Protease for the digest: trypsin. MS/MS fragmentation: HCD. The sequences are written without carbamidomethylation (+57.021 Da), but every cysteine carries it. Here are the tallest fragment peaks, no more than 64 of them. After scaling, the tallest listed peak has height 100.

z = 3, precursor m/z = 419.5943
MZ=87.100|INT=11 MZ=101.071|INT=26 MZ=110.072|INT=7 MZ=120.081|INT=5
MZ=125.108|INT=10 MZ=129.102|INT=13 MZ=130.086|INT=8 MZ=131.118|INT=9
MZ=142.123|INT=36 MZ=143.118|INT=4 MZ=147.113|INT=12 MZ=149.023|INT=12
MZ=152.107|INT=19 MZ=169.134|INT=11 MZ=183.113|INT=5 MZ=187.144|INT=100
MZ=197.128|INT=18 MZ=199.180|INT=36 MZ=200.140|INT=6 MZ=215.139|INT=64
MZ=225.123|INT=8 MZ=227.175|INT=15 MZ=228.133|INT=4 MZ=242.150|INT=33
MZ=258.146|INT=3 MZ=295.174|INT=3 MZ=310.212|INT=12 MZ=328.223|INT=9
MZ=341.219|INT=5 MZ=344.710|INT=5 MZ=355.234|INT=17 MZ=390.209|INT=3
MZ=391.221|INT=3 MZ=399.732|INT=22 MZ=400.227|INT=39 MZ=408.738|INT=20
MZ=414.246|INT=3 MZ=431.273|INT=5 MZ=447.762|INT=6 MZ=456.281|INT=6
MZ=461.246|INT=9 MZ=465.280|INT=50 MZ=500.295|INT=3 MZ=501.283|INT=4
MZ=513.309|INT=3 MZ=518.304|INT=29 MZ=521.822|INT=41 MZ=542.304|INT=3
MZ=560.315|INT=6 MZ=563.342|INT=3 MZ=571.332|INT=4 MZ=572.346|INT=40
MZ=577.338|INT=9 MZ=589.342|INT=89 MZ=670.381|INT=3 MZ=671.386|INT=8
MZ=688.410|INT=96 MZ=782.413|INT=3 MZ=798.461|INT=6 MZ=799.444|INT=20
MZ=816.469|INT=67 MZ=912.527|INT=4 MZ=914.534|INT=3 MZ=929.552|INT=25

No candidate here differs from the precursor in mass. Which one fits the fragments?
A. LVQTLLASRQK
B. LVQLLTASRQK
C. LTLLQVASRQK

Answer: C, LTLLQVASRQK. How many b and y ions does each candidate match? 7 for A, 7 for B and 15 for C.

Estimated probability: 99%
Identified fragments: 101.071 [immonium Q], 129.102 [y1-H2O], 130.086 [y1-NH3], 147.113 [y1], 187.144 [a2], 197.128 [b2-H2O], 199.180 [int. LL-CO], 200.140 [int. QV-CO], 215.139 [b2], 227.175 [int. LL], 228.133 [int. QV], 242.150 [int. LQ], 258.146 [y2-NH3], 295.174 [y5^2+], 310.212 [b3-H2O], 328.223 [b3], 341.219 [int. LQV], 344.710 [y6^2+], 355.234 [int. LLQ], 399.732 [y7-H2O^2+], 400.227 [y7-NH3^2+], 408.738 [y7^2+], 414.246 [y3-NH3], 431.273 [y3], 456.281 [int. TLLQ], 465.280 [y8^2+], 500.295 [y4-H2O], 501.283 [y4-NH3], 513.309 [y9-NH3^2+], 518.304 [y4], 521.822 [y9^2+], 563.342 [y10-H2O^2+], 571.332 [y5-H2O], 572.346 [y10^2+], 589.342 [y5], 671.386 [y6-NH3], 688.410 [y6], 798.461 [y7-H2O], 799.444 [y7-NH3], 816.469 [y7], 912.527 [y8-NH3], 929.552 [y8]